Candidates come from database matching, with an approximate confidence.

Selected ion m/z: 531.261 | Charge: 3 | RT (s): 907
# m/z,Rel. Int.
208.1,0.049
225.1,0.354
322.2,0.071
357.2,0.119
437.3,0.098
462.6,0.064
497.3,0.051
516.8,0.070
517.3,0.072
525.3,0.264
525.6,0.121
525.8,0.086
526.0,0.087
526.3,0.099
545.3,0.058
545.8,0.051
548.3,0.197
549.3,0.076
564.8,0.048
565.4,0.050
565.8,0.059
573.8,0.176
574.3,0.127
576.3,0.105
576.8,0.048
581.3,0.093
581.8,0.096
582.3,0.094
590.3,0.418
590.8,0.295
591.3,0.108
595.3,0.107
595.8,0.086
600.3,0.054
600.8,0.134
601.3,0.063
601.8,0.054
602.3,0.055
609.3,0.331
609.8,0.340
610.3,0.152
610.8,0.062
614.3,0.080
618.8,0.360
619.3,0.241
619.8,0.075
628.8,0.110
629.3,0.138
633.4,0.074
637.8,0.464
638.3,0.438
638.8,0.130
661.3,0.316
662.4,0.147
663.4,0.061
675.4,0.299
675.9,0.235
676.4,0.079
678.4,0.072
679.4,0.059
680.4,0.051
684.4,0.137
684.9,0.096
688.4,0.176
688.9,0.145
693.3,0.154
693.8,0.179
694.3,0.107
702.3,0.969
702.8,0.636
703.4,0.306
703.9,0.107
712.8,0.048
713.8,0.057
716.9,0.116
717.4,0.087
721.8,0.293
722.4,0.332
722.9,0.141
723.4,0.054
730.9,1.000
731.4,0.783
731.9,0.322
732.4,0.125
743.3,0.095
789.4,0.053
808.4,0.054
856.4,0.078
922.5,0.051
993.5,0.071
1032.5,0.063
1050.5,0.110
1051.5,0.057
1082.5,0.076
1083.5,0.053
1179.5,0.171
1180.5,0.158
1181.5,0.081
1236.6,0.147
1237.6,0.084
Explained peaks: {"y8": 688.4, "y14(2+)": 684.4, "b2": 225.1, "b3": 322.2, "b5": 548.3, "b6": 661.3, "b7": 789.4, "b9": 1032.5, "b9(2+)": 516.8, "b10(2+)": 545.3, "b11(2+)": 573.8, "b12(2+)": 609.3, "b13(2+)": 637.8, "b14(2+)": 702.3, "b15(2+)": 730.9, "y4-H2O": 357.2, "b13-H2O(2+)": 628.8, "b14-H2O(2+)": 693.3, "b15-H2O(2+)": 721.8, "prec-H2O(3+)": 525.3, "b5 M+1": 549.3, "b6 M+1": 662.4}
Suggested sequence: SHPPEIKDQGGAGEGL
Reliability: 0.99
Modifications: none
Bonds covered: 13 of 15
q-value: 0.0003
From protein: Microtubule-associated protein 2 (MAP2, P11137)
Taxon: Homo sapiens
Observed mass: 1590.761 Da
Cleavage: one end was not made by the enzyme

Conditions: The sample analysed here came from Homo sapiens. Experimental condition: material: neural retina; clinical group: healthy (no visual impairment). Protease for the digest: chymotrypsin. Instrument: timsTOF Pro 2. Fragment m/z values are accurate only to about 0.5.